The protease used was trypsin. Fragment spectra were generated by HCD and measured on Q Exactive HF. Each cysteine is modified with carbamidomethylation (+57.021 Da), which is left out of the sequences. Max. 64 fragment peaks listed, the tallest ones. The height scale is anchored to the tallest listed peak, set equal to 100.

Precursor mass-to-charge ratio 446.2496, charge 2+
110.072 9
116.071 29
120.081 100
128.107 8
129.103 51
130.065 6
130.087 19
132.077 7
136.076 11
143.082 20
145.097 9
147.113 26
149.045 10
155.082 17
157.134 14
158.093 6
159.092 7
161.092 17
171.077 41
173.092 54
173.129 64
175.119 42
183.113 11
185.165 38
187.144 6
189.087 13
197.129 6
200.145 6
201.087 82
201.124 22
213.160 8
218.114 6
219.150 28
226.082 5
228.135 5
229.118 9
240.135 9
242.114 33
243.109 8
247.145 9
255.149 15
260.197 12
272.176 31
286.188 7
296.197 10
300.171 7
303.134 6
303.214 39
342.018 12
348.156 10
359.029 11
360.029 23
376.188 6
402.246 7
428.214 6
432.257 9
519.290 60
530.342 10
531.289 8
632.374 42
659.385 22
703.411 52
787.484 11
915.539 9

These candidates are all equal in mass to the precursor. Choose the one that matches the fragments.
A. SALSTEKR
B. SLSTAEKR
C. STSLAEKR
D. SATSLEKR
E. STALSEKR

Candidate E: STALSEKR.

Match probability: 99%
Ions assigned:
| m/z | ion |
|---|---|
| 175.119 | y1 |
| 303.214 | y2 |
| 432.257 | y3 |
| 519.290 | y4 |
| 632.374 | y5 |
| 703.411 | y6 |
| 189.087 | b2 |
| 158.093 | y1-NH3 |
| 286.188 | y2-NH3 |
| 171.077 | b2-H2O |
| 242.114 | b3-H2O |
| 161.092 | a2 |